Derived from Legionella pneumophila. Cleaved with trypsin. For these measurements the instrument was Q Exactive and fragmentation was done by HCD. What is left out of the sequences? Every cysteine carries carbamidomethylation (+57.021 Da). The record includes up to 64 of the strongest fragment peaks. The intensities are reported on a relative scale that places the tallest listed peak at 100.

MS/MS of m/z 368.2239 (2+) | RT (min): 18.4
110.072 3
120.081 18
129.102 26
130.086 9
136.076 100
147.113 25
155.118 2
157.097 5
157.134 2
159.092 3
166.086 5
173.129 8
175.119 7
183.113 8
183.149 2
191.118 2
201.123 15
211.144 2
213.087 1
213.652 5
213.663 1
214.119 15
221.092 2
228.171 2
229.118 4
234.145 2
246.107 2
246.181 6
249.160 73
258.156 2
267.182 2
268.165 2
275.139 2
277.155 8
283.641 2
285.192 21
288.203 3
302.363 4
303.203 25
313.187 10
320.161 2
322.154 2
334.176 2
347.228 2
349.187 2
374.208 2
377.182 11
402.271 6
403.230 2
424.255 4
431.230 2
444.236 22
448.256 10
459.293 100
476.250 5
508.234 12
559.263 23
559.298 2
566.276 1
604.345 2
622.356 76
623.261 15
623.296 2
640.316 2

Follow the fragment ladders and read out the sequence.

The neutral mass of the precursor (m/z 368.2239, 2+) is 734.433 Da.

The y ladder begins at 19.018 (water plus a proton) and is read from the C-terminus:
y1 147.113: +128.095 = K
y2 246.181: +99.068 = V
y3 303.203: +57.022 = G
y4 402.271: +99.068 = V
y5 459.293: +57.022 = G
y6 622.356: +163.063 = Y
What remains between the final y ion and the whole peptide (MH+)? 113.08 = L/I

The b ions, taken from the N-terminus, build up from a proton (1.007):
b2 277.155: +276.148 = a gap (could be L/I + Y, in either order)
b3 334.176: +57.021 = G

Peptide matched to the spectrum: LYGVGVK, computed mass 734.433 Da. The masses do not tell L from I, so that choice is not read from the ladders.

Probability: 0.99
Interpreted peaks: 147.113 y1 | 246.181 y2 | 303.203 y3 | 402.271 y4 | 459.293 y5 | 622.356 y6 | 277.155 b2 | 334.176 b3 | 129.102 y1-18 | 130.086 y1-17 | 228.171 y2-18 | 285.192 y3-18 | 249.160 a2 | 157.097 int(GV) | 214.119 int(GVG) | 221.092 int(YG) | 313.187 int(GVGV) | 320.161 int(YGV) | 377.182 int(YGVG) | 136.076 Imm-Y